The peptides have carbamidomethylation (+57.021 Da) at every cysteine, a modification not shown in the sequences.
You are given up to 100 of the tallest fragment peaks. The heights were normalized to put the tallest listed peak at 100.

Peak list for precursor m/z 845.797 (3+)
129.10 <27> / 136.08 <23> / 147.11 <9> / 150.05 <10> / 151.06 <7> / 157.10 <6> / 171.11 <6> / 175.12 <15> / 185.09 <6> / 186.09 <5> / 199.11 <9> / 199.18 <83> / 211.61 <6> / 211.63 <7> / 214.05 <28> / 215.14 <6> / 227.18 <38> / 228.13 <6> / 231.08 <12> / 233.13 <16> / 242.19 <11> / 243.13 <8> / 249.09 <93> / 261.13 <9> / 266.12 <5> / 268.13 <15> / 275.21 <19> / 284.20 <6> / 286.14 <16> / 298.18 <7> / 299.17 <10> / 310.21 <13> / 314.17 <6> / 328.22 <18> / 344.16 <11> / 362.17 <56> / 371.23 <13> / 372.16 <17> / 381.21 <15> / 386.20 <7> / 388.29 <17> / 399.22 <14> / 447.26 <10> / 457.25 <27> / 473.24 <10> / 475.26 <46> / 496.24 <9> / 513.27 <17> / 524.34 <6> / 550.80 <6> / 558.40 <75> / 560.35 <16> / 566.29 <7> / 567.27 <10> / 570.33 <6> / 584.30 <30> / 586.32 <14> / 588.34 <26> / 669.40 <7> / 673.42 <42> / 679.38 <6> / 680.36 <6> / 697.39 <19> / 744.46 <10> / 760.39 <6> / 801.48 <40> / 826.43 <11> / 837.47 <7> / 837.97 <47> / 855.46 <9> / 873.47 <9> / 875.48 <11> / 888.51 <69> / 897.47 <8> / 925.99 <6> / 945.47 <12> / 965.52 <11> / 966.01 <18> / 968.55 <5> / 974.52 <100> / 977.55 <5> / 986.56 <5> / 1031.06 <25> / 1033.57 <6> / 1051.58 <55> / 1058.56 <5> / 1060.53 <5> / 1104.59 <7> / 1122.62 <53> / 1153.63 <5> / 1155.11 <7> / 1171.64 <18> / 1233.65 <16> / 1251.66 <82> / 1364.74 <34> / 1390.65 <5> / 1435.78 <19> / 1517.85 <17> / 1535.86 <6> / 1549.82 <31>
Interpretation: IITM[+15.9949]LPTSINAIEAYSGAN[+0.9840]GILKK
Confidence: 0.99
Modifications: oxidation on M4 and deamidation on N19
Share of listed intensity explained: 80%
Protein: 3-hydroxyisobutyrate dehydrogenase, mitochondrial (HIBADH, P31937)
Protein positions: 99-122
Taxon: Homo sapiens
Neutral mass: 2534.369 Da
Stretches of unproven order: G20-I21
Assigned peaks: 147.11 [y1], 275.21 [y2], 388.29 [y3], 558.40 [y5], 673.42 [y6], 744.46 [y7], 801.48 [y8], 888.51 [y9], 1051.58 [y10], 1122.62 [y11], 1251.66 [y12], 1364.74 [y13], 1435.78 [y14], 1549.82 [y15], 875.48 [y17 2+], 925.99 [y18 2+], 974.52 [y19 2+], 1031.06 [y20 2+], 1155.11 [y22 2+], 227.18 [b2], 328.22 [b3], 475.26 [b4], 588.34 [b5], 873.47 [b8], 986.56 [b9], 1171.64 [b11], 129.10 [y1-H2O], 1033.57 [y10-H2O], 1233.65 [y12-H2O], 965.52 [y19-H2O 2+], 966.01 [y19-NH3 2+], 310.21 [b3-H2O], 457.25 [b4-H2O], 524.34 [b5-CH4SO], 570.33 [b5-H2O], 855.46 [b8-H2O], 968.55 [b9-H2O], 1153.63 [b11-H2O], 199.18 [a2], 447.26 [a4], 560.35 [a5], 171.11 [int. GI], 186.09 [int. NA], 199.11 [int. PT], 215.14 [int. IT], 228.13 [int. IN], 231.08 [int. TM[+15.9949]-H2O], 233.13 [int. M[+15.9949]L-CO], 242.19 [int. LK], 243.13 [int. IE], 249.09 [int. TM[+15.9949]], 261.13 [int. M[+15.9949]L], 268.13 [int. PTS-H2O], 284.20 [int. GIL], 286.14 [int. PTS], 299.17 [int. INA], 314.17 [int. AIE], 344.16 [int. ITM[+15.9949]-H2O], 362.17 [int. ITM[+15.9949]], 386.20 [int. SINA], 399.22 [int. LPTS], 513.27 [int. PTSIN], 584.30 [int. PTSINA], 136.08 [Y immonium]

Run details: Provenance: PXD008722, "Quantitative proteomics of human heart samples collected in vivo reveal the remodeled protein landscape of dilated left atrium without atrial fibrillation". Organism of origin: Homo sapiens. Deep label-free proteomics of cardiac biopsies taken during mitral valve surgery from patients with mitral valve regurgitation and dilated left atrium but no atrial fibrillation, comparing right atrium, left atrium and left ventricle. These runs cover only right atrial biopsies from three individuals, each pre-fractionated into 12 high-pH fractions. The sample: material: right atrium biopsy; clinical group: mitral valve regurgitation; fraction: 6. Protease: trypsin. The mass spectrometer used was Q Exactive, with HCD as the fragmentation method.